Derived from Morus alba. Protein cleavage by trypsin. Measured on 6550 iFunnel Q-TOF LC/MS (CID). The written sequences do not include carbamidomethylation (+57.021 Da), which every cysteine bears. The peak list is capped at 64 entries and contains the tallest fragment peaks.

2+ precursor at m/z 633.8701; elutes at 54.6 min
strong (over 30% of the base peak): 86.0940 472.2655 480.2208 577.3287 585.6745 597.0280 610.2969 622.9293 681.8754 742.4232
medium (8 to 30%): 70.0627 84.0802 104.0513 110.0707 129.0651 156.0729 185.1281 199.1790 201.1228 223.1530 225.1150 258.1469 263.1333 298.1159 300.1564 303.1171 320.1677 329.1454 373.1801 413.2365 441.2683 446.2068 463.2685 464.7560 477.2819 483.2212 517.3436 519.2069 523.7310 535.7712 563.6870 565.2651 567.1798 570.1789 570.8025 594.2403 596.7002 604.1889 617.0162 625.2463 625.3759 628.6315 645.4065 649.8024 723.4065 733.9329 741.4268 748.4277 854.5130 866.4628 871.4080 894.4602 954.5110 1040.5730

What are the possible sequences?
{"IIDAIHSGSLLK": "good"}

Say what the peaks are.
{"84.0802": "imm. K-NH3", "86.0940": "imm. L/I", "110.0707": "imm. H", "199.1790": "a2", "300.1564": "int(IDA)", "413.2365": "b4", "463.2685": "y9++", "517.3436": "y5", "577.3287": "y11++", "723.4065": "y7-H2O", "741.4268": "y7", "854.5130": "y8", "894.4602": "b9", "1040.5730": "y10"}

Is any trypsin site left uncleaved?
No, none.

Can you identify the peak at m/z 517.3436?
Peak m/z 517.3436 -> y5: the last 5 residues (GSLLK), charge 1+.

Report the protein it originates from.
phosphoenolpyruvate carboxykinase (ATP) (L484_025529, W9RZL3, Morus notabilis), residues 579 to 590; number of other genes with the same peptide: 1.

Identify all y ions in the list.
y5, y7, y8, y9, y10 and y11.